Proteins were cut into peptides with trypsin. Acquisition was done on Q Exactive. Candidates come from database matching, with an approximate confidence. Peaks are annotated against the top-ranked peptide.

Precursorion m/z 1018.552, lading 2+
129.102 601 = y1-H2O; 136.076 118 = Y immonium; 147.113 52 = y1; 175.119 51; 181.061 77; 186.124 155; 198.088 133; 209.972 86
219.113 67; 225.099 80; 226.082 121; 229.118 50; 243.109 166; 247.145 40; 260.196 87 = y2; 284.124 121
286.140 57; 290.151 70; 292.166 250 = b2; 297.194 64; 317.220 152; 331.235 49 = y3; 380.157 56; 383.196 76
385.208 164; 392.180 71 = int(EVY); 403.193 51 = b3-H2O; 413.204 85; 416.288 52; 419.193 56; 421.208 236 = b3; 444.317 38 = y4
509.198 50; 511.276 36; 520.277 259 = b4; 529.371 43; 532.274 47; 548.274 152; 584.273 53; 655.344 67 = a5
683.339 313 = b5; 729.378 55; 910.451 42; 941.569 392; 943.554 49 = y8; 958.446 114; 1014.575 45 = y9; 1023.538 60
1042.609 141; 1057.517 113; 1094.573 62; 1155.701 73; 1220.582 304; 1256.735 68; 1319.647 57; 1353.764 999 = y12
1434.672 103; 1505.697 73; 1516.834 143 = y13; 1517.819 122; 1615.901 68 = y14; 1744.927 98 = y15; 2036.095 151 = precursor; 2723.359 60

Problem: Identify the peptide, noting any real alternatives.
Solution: {"YKEVYPELAEQLELAIK": "99%"}

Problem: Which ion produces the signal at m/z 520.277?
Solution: You are looking at b4 at m/z 520.277, which corresponds to the first 4 residues (YKEV), charge 1+.

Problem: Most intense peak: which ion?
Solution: The signal at m/z 1353.764 corresponds to y12, namely the last 12 residues (PELAEQLELAIK), charge 1+.

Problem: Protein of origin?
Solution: Transketolase (tkt, P45694), residues 318 to 334.